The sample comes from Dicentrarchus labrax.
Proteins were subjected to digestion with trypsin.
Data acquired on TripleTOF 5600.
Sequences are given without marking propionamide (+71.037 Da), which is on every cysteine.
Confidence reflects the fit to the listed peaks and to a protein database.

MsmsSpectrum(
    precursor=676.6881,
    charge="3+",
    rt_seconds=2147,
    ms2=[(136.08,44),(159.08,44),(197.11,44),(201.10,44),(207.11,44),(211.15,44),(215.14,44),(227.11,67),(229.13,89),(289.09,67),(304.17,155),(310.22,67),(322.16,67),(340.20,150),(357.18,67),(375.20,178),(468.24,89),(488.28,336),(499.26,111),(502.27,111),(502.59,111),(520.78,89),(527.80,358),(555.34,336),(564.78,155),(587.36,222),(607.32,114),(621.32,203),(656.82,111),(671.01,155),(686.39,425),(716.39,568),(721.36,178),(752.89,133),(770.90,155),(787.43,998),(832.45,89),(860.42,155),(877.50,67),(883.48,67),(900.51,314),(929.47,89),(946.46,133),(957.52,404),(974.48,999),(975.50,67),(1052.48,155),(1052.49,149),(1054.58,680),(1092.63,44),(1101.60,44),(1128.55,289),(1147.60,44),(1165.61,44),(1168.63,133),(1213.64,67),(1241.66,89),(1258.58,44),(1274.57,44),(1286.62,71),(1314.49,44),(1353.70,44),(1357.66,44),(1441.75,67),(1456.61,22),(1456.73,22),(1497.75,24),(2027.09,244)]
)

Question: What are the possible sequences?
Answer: RWLVMCNPGLAEVIAER (high)

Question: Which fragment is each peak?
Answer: 375.20: y3 | 488.28: y4 | 527.80: y10++ | 555.34: b4 | 564.78: b9++ | 587.36: y5 | 621.32: b10++ | 656.82: b11++ | 671.01: prec-NH3+++ | 686.39: b5 | 716.39: y6 | 721.36: b12++ | 770.90: b13++ | 787.43: y7 | 860.42: b6 | 883.48: y8-NH3 | 900.51: y8 | 957.52: y9 | 974.48: b7 | 1054.58: y10 | 1128.55: b9 | 1168.63: y11

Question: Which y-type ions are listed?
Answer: y3, y4, y5, y6, y7, y8, y9, y10 and y11.